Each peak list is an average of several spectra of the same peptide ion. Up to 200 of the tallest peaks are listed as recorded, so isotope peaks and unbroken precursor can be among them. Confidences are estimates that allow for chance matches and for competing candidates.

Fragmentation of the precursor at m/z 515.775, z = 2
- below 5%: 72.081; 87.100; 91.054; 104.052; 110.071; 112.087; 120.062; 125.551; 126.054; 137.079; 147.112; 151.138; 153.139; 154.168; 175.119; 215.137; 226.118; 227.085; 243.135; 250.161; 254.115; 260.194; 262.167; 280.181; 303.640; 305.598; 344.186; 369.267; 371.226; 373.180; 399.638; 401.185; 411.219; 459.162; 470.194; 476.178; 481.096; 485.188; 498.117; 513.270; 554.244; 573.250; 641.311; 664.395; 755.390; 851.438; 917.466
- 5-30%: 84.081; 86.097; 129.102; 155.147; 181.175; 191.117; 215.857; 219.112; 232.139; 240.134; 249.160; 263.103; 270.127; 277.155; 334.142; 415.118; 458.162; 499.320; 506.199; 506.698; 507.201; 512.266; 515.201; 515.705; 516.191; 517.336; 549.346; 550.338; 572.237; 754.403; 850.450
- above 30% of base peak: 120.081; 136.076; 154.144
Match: LYIETMEK[Label:2H(4)] (confidence 99%)
Formula: C46H71[2H]4N9O15S; Calculated monoisotopic mass: 1029.5354 Da; Share of listed intensity explained: 21%; From protein: Modulator of FtsH protease HflK (hflK, P0ABC7); Residues: 326-333; Species: Escherichia coli; Residues the ladder does not order: none
Fragment matches: immonium Y (136.076), immonium L/I (86.097), a2 (249.160), y6 (754.403), y4 (512.266), b2 (277.155), y2-H2O (262.167), y3 (411.219), y5 (641.311), y2 (280.181), a2+i (250.161), y4+i (513.270), int. IET (344.186), y7 (917.466), immonium L/I+i (87.100), immonium M (104.052), y1 (151.138), immonium Y+i (137.079)

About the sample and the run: The analysed material came from Escherichia coli. MS/MS fragmentation: HCD.